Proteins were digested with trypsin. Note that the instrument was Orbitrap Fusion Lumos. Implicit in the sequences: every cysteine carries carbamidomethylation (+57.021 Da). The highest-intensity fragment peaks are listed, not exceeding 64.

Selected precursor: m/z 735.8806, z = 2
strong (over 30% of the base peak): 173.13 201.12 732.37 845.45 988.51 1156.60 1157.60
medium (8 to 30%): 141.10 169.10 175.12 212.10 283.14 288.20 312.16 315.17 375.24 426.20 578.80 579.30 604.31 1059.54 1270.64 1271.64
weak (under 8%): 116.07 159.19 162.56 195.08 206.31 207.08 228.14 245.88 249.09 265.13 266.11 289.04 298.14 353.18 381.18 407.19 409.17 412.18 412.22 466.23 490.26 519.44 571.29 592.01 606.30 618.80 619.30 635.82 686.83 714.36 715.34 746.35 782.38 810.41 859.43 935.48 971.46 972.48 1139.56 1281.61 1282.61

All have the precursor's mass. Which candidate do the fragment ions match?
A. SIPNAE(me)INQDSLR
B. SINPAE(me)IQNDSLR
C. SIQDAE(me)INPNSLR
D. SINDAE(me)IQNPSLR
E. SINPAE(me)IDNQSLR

The peptide is SINPAE(me)IQNDSLR (B).

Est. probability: 90%
Peak assignments: 173.13: a2+ | 1157.60: y10+ isotope | 1156.60: y10+ | 732.37: y6+ | 988.51: y8+ | 845.45: y7+ | 201.12: b2+ | 1059.54: y9+ | 315.17: b3+ | 579.30: y10++ isotope | 375.24: y3+ | 212.10: NP internal | 578.80: y10++ | 604.31: y5+ | 312.16: PAE(me) internal | 169.10: PA internal | 283.14: NPA internal | 1270.64: y11+ | 288.20: y2+ | 175.12: y1+ | 141.10: PA-CO internal | 426.20: NPAE(me) internal | 490.26: y4+ | 298.14: b3-NH3+ | 714.36: y6-H2O+ | 1139.56: y10-NH3+ | 715.34: y6-NH3+ | 635.82: y11++ | 228.14: IN internal | 466.23: b5-NH3+ | 412.22: b4+